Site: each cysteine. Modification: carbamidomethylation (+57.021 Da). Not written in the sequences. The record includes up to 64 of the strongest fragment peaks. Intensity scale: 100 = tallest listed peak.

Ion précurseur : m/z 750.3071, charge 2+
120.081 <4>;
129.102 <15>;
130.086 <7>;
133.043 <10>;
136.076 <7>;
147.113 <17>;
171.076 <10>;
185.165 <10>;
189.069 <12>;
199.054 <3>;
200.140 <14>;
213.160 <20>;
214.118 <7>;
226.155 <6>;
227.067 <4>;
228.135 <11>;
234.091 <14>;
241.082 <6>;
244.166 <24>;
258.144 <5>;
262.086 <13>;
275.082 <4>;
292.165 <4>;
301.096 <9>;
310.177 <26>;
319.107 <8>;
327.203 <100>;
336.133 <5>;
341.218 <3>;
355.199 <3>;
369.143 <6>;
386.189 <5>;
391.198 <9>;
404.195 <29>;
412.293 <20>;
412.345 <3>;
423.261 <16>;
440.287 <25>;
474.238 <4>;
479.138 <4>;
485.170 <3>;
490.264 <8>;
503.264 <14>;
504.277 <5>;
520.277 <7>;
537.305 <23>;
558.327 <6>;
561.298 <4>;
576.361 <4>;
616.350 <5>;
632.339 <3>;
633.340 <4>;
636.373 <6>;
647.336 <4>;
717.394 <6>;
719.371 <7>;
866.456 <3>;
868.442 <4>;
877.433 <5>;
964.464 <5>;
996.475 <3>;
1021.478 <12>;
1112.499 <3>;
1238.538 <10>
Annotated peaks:
| m/z | ion |
|---|---|
| 147.113 | y1 +K |
| 244.166 | y2 +P |
| 404.195 | y3 +C |
| 503.264 | y4 +V |
| 616.350 | y5 +I |
| 717.394 | y6 +T |
| 877.433 | y7 +C |
| 964.464 | y8 +S |
| 1021.478 | y9 +G |
| 1238.538 | y11 +GC |
| 262.086 | b2 +CT |
| 319.107 | b3 +G |
| 479.138 | b4 +C |
| 129.102 | y1-H2O |
| 130.086 | y1-NH3 |
| 226.155 | y2-H2O |
| 386.189 | y3-H2O |
| 301.096 | b3-H2O |
| 133.043 | a1 |
| 234.091 | a2 |
| 275.082 | int. GCG |
| 474.238 | int. CTIV |
Suggested sequence: CTGCGSCTIVCPK [very strong]
Formula: C57H98N18O21S4; Monoisotopic mass: 1498.6037 Da; Matched intensity: 34%; Bonds covered: 11 of 12; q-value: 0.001
Probably co-isolated: EEQDEFSAASQQK/2 at m/z 748.83, with y4 490.264, y5 561.298, y6 632.339, y7 719.371

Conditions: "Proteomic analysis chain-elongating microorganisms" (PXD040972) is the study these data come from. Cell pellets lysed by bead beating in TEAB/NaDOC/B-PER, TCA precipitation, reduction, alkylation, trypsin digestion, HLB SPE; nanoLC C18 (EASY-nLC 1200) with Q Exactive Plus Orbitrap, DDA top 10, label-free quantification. Sample details: organism: Clostridium kluyveri-dominated enrichment culture; material: cell pellet; medium: mineral medium. Proteins were subjected to digestion with trypsin. MS/MS fragmentation: HCD.